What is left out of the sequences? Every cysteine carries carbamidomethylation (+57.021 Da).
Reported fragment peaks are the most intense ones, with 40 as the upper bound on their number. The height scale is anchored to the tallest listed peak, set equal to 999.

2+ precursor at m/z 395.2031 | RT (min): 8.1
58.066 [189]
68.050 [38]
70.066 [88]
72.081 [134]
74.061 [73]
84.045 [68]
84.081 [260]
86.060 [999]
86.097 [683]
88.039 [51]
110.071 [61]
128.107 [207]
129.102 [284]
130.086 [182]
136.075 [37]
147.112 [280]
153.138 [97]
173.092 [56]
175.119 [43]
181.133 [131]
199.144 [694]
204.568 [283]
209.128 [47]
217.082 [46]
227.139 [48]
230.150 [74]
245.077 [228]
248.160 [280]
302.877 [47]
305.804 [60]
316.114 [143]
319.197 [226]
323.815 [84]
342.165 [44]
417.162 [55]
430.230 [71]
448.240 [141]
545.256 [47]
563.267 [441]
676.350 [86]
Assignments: {"y1 +K": 147.11, "y2 +T": 248.16, "y3 +A": 319.20, "y4 +E": 448.24, "y5 +D": 563.27, "y6 +L": 676.35, "b2 +[+42.0106]-AL": 227.14, "b3 +D": 342.17, "y1-H2O": 129.10, "y1-NH3": 130.09, "y2-H2O": 230.15, "y4-H2O": 430.23, "y5-H2O": 545.26, "b2-H2O": 209.13, "a1": 86.06, "a2": 199.14, "int. AT": 173.09, "int. DE-CO": 217.08, "int. DE": 245.08, "int. DEA": 316.11, "int. DEAT": 417.16, "imm. T": 74.06, "imm. E-H2O": 84.05, "imm. K-NH3": 84.08, "imm. L/I": 86.10, "imm. D": 88.04}
Ranking:
1. [+42.0106]-ALDEATK: probable
Modified residues: acetylation on the N-terminus
Precursor mass error: +0.1 ppm
Intensity explained: 79%
Backbone bonds with an ion: 6 of 6
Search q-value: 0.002
From protein: Medium-chain specific acyl-CoA dehydrogenase, mitochondrial (Acadm, P45952)
Residues: 295-301
Observed mass: 788.392 Da

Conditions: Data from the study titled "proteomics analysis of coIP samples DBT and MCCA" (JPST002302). This one is from Mus musculus. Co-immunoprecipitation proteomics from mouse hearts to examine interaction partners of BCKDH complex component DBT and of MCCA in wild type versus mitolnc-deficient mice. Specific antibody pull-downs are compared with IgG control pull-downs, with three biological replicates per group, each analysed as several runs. Recorded for this sample: genotype: wild type; treatment: IgG control pull-down. Digest: trypsin. Fragment spectra were generated by HCD and measured on Q Exactive.